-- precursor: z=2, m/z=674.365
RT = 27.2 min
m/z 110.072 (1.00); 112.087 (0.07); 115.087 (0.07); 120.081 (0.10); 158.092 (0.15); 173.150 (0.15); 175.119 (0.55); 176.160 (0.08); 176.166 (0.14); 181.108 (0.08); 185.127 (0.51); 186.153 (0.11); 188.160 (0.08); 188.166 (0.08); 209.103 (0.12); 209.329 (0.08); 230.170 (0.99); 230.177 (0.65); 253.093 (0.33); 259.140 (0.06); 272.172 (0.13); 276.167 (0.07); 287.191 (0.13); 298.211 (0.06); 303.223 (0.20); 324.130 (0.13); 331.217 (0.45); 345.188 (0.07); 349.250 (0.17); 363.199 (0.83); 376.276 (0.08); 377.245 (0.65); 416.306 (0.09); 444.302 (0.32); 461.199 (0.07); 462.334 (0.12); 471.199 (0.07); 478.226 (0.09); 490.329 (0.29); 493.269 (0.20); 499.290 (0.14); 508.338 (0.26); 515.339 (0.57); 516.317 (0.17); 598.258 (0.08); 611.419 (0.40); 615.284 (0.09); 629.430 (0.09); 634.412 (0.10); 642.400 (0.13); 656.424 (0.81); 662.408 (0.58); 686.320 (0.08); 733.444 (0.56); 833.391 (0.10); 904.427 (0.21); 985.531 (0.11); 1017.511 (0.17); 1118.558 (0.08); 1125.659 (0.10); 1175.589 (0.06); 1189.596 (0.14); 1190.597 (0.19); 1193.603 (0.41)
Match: [+229.1629]-TIAFAHDSTR
Confidence: 0.99
Modified residues: a TMT 6/10/11-plex tag on the N-terminus
Calculated mass: 1346.7146 Da
Explained intensity: 60%
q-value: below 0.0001
Annotation: 110.072 Imm-H | 112.087 Imm-R-NH3 | 120.081 Imm-F | 158.092 y1-NH3+ | 175.119 y1+ | 181.108 int AH-CO | 185.127 int IA | 209.103 int AH | 230.170 tag ion | 253.093 int HD | 259.140 y2-NH3+ | 276.167 y2+ | 303.223 a1+ | 324.130 int AHD | 331.217 b1+ | 345.188 y3-H2O+ | 363.199 y3+ | 416.306 a2+ | 444.302 b2+ | 461.199 y4-NH3+ | 471.199 int FAHD | 478.226 y4+ | 493.269 b7++ | 515.339 b3+ | 598.258 y5-NH3+ | 615.284 y5+ | 634.412 a4+ | 662.408 b4+ | 686.320 y6+ | 733.444 b5+ | 833.391 y7+ | 904.427 y8+ | 985.531 b7+ | 1017.511 y9+

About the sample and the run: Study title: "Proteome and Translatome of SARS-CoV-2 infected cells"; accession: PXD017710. The sample material stems from Homo sapiens. Proteolysis was carried out with trypsin. MS instrument: Q Exactive HF | fragmentation: HCD.